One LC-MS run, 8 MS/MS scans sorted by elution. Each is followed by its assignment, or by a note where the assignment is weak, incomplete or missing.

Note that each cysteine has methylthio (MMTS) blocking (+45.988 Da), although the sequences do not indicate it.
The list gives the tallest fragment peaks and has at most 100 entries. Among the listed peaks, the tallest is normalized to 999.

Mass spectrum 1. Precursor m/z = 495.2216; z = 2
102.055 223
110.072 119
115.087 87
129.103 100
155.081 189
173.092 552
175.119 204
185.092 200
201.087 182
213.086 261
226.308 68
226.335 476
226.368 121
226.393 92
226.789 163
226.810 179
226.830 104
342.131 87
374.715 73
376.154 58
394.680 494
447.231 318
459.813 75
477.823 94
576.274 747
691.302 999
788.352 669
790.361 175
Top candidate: none found
Observed mass: 988.429 Da

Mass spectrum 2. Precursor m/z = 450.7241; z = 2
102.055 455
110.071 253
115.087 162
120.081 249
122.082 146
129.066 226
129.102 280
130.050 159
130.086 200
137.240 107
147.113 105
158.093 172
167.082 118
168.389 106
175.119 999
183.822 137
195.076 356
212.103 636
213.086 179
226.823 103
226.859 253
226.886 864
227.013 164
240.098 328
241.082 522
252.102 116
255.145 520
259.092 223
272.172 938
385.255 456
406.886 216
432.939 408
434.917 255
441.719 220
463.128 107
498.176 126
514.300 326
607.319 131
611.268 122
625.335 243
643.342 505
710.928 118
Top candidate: QEEELPR (0.95)
Chemical formula: C37H61N11O15; Explained intensity: 49%; From protein: Rab11 family-interacting protein 1 (RAB11FIP1, Q6WKZ4); Observed mass: 899.434 Da; Order not shown by the fragments: Q1-E2
Assignments: 102.055: imm(E), 158.093: y1-NH3, 175.119: y1, 240.098: b2-H2O, 241.082: b2-NH3, 255.145: y2-NH3, 259.092: int. EE, 272.172: y2, 385.255: y3, 441.719: precursor-H2O^2, 514.300: y4, 611.268: b5-H2O, 625.335: y5-H2O, 643.342: y5

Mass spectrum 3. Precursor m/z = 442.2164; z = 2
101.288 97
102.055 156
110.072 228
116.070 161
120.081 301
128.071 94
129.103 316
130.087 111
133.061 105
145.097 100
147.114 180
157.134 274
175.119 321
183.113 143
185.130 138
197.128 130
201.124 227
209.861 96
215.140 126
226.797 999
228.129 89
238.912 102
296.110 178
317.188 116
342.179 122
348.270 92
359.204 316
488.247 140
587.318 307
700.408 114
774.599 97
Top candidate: not identified
Observed mass: 882.418 Da

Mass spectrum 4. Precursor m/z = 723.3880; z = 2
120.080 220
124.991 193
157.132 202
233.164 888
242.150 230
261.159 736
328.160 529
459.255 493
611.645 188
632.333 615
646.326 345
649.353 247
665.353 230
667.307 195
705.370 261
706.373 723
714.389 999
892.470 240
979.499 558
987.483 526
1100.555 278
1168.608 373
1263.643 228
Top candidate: unassigned
Observed mass: 1444.761 Da

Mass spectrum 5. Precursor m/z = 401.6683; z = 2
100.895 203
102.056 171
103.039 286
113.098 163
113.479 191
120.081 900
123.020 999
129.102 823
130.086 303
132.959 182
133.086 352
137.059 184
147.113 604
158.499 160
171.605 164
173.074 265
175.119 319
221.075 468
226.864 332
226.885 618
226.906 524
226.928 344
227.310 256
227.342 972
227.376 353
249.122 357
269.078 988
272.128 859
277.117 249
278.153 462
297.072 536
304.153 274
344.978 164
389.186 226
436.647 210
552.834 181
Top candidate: unknown
Observed mass: 801.322 Da

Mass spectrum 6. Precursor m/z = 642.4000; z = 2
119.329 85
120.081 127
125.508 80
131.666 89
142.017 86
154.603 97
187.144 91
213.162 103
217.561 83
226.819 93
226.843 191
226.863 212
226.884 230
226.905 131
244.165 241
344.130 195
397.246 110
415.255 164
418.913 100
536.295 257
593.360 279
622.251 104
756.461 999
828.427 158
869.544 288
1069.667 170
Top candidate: TTLVGIIKVDPK (0.45)
Observed mass: 1282.785 Da
Assignments: 244.165: y2, 397.246: b4-H2O, 415.255: b4, 869.544: y8

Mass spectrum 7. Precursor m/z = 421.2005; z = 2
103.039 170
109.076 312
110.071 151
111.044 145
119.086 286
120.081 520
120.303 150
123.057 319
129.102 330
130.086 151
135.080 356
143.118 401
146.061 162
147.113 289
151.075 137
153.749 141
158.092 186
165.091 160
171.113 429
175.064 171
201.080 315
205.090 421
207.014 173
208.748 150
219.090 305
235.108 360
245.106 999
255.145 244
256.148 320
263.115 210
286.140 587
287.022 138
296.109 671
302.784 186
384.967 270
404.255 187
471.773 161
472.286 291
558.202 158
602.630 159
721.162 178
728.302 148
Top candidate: IGLDFCK (0.85)
Chemical formula: C37H60N8O10S2; Explained intensity: 32%; Observed mass: 840.386 Da; Order not shown by the fragments: D4-F5
Assignments: 120.081: imm(F), 129.102: y1-H2O, 130.086: y1-NH3, 143.118: a2, 147.113: y1, 171.113: b2, 286.140: int. GLD, 296.109: y2, 558.202: y4, 728.302: y6

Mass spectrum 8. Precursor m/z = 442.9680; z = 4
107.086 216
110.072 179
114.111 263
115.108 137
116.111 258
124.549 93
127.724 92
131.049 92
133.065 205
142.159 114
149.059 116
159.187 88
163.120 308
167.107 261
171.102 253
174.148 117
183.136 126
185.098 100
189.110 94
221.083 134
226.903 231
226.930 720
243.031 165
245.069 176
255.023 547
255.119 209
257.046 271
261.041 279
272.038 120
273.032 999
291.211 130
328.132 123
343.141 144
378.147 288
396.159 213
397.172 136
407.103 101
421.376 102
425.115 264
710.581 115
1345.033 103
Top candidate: unidentified
Observed mass: 1767.843 Da

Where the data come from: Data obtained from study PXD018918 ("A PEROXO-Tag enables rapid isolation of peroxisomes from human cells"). The sample is from Homo sapiens. Experimental condition: strain: HEK293T; material: peroxisome immunoprecipitate; extract: anti-HA immunoprecipitation (PEROXO-IP); pool: Control-PEROXO and HA-PEROXO cells combined, high pH fractionated. Proteolysis: trypsin. MS instrument: Q Exactive HF-X | fragmentation: HCD.